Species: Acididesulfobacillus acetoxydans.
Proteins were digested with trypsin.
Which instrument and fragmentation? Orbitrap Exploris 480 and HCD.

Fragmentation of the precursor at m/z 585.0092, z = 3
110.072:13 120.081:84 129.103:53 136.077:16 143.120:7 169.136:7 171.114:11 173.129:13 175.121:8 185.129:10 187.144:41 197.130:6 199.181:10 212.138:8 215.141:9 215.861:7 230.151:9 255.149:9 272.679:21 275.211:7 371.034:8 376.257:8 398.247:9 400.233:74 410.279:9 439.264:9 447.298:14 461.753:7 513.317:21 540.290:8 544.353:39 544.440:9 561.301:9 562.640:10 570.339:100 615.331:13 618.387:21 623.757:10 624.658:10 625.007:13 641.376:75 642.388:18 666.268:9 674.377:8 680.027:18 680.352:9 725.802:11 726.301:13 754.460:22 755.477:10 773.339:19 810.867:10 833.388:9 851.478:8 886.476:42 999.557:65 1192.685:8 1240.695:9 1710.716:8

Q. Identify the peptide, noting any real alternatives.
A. IGDFKPDLLLAGLGAPR
Est. probability: 99%

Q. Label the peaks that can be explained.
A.
* 175.121 = y1
* 400.233 = y4
* 513.317 = y5
* 570.339 = y6
* 641.376 = y7
* 754.460 = y8
* 171.114 = b2
* 561.301 = b5
* 886.476 = b8
* 999.557 = b9
* 1240.695 = b12
* 255.149 = y2-NH3
* 143.120 = a2
* 185.129 = internal LA
* 120.081 = imm. F

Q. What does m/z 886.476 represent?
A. m/z 886.476 is assigned as b8, that is, the first 8 residues (IGDFKPDL), charge 1+.

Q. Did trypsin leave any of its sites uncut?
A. None were missed.

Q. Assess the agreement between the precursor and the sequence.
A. Theory gives m/z 585.0051; the error is then +7.0 ppm.